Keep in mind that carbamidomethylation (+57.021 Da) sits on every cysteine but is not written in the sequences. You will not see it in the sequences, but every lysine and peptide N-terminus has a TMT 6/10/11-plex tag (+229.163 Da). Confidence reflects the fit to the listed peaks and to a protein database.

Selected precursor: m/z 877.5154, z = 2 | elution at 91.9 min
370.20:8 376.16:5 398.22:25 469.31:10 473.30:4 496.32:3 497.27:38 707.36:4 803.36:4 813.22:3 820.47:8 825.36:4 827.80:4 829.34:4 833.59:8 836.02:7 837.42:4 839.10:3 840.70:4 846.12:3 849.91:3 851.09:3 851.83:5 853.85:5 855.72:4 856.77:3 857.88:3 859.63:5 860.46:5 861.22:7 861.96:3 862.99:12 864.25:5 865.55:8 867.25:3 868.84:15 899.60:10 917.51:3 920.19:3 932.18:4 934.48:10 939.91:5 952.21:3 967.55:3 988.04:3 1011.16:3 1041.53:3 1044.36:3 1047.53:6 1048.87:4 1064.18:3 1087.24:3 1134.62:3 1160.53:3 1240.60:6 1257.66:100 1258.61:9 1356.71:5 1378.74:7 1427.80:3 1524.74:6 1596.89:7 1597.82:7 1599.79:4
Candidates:
1. PAVPLLNSNNEK	0.99
Chemical formula: C72[13C]8H134N18[15N]2O23; Monoisotopic mass: 1753.0140 Da; Bonds covered: 7 of 11; Protein: Platelet endothelial cell adhesion molecule (PECAM1, P16284); Protein positions: 640-651; Taxon: Homo sapiens; Precursor neutral mass: 1753.016 Da; Stretches of unproven order: N7-E11
Peak annotations: a2 = 370.20 | y1 = 376.16 | b2 = 398.22 | a3 = 469.31 | b3 = 497.27 | b5 = 707.36 | y5-NH3 = 803.36 | b6 or y5 = 820.47 | y6 = 934.48 | y7 = 1047.53 | y8 = 1160.53 | y9-NH3 = 1240.60 | y9 = 1257.66 | y9 isotope = 1258.61 | y10 = 1356.71 | b11 = 1378.74 | y11 = 1427.80

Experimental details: Sample origin: Homo sapiens. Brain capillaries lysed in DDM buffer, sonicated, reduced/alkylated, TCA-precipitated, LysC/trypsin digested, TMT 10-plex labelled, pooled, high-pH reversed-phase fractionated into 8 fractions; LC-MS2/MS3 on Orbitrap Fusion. Protein digestion was performed with trypsin. Instrument and fragmentation method: Orbitrap Fusion, CID. Low-resolution MS/MS; allow 0.5 m/z on fragment masses.